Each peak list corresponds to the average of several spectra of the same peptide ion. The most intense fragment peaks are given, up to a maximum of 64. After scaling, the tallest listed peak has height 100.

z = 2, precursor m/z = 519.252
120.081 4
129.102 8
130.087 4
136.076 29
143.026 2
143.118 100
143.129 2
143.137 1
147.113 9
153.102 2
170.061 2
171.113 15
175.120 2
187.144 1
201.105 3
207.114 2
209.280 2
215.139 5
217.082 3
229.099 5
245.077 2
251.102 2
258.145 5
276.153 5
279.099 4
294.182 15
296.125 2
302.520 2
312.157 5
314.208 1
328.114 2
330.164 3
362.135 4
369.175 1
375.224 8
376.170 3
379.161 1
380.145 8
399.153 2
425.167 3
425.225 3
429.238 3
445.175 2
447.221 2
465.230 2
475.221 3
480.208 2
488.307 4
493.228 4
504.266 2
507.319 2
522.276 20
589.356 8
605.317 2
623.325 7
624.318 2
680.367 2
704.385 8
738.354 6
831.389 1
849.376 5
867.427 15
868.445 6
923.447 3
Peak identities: 120.081 [F immonium]; 129.102 [y1-H2O]; 130.087 [y1-NH3]; 143.118 [a2]; 147.113 [y1]; 153.102 [b2-H2O]; 171.113 [b2]; 201.105 [int PM-CO]; 217.082 [int DT]; 229.099 [int PM]; 245.077 [int ED]; 294.182 [y2]; 376.170 [int PMF]; 425.225 [y3]; 445.175 [int DTPM]; 504.266 [y4-H2O]; 522.276 [y4]; 605.317 [y5-H2O]; 623.325 [y5]; 624.318 [y5 iso1]; 738.354 [y6]; 849.376 [y7-H2O]
Peptide call: GLEDTPMFK
Conf.: very high
Molecular formula: C46H72N10O15S
Calculated monoisotopic mass: 1036.4899 Da
Matched intensity: 56%
Bonds covered: 7 of 8

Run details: The biological material was derived from Escherichia coli. Fragmentation type: HCD.